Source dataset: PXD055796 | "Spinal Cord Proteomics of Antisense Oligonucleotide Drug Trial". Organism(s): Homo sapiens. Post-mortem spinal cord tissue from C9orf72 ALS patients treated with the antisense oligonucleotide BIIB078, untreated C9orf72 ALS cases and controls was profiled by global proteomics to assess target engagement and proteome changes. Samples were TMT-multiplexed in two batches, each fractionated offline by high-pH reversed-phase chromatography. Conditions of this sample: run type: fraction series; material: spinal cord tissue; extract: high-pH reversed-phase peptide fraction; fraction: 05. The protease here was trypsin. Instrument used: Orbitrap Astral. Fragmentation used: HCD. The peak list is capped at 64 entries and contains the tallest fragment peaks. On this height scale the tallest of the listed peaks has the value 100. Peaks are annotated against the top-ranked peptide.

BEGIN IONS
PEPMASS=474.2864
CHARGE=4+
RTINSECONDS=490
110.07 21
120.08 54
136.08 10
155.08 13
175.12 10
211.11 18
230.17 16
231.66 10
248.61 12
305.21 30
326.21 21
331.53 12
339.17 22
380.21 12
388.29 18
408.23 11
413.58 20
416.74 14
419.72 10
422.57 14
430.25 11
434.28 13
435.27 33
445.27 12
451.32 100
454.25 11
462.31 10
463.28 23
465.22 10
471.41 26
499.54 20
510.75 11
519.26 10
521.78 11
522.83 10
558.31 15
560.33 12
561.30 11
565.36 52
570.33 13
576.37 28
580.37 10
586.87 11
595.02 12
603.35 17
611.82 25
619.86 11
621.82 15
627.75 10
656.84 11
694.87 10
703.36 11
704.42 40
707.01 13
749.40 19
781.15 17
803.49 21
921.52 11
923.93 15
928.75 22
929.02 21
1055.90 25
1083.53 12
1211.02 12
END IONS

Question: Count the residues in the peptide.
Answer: 12 amino acid residues.

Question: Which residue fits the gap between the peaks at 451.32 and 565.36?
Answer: The residue matching the gap of 114.04 is asparagine (N), residue mass 114.04.

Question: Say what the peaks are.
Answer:
m/z 451.32: y1 +K[TMTpro]
m/z 565.36: y2 +N
m/z 463.28: b2 +[TMTpro]-AS
m/z 576.37: b3 +L
m/z 704.42: b4 +Q
m/z 803.49: b5 +V
m/z 445.27: b2-H2O
m/z 305.21: cleaved tag

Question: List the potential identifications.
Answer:
- [TMTpro]-ASLQVQLDAVNK[TMTpro] | 0.99